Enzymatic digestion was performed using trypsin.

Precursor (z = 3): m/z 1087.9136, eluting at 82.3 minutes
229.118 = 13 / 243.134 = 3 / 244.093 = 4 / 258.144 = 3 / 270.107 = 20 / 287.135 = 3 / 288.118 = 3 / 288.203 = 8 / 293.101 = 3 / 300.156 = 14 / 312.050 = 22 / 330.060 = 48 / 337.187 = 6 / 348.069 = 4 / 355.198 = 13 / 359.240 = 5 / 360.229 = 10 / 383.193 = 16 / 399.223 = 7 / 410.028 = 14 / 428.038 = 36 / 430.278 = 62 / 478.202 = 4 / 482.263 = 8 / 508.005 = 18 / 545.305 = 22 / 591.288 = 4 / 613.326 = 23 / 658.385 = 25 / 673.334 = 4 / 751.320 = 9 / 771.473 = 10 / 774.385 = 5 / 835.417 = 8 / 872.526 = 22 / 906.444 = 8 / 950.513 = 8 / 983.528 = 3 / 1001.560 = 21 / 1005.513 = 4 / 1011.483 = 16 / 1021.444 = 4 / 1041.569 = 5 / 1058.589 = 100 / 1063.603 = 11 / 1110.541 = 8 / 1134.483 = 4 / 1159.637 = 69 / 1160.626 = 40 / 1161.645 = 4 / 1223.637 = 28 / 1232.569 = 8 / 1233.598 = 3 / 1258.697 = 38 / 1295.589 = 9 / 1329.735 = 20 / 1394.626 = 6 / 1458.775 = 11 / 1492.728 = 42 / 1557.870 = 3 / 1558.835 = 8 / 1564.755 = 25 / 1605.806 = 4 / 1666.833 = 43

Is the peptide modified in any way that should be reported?
Yes, the peptide bears carbamidomethylation on C10.

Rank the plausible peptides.
IVFLPHQDLC(cam)PDGIVVEAVTGETILDAALR
Confidence in the match: confident, 99%
Could also be: none found

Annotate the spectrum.
* 229.118 = internal-DL
* 244.093 = internal-QD
* 258.144 = internal-VTG
* 270.107 = internal-PDG
* 288.118 = internal-TGE
* 288.203 = y2
* 300.156 = internal-VEA
* 359.240 = y3
* 360.229 = b3
* 383.193 = internal-PDGI
* 399.223 = internal-VVEA
* 430.278 = y4
* 478.202 = internal-PHQD
* 482.263 = internal-PDGIV
* 545.305 = y5
* 591.288 = internal-PHQDL
* 658.385 = y6
* 751.320 = internal-PHQDLC(cam)
* 771.473 = y7
* 872.526 = y8
* 950.513 = b8
* 1001.560 = y9
* 1041.569 = y10-NH3
* 1058.589 = y10
* 1063.603 = b9
* 1159.637 = y11
* 1223.637 = b10
* 1258.697 = y12
* 1329.735 = y13
* 1458.775 = y14
* 1492.728 = b13
* 1557.870 = y15
* 1605.806 = b14

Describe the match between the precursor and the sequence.
By calculation the m/z is 1087.9111, which means an error of +2.3 ppm.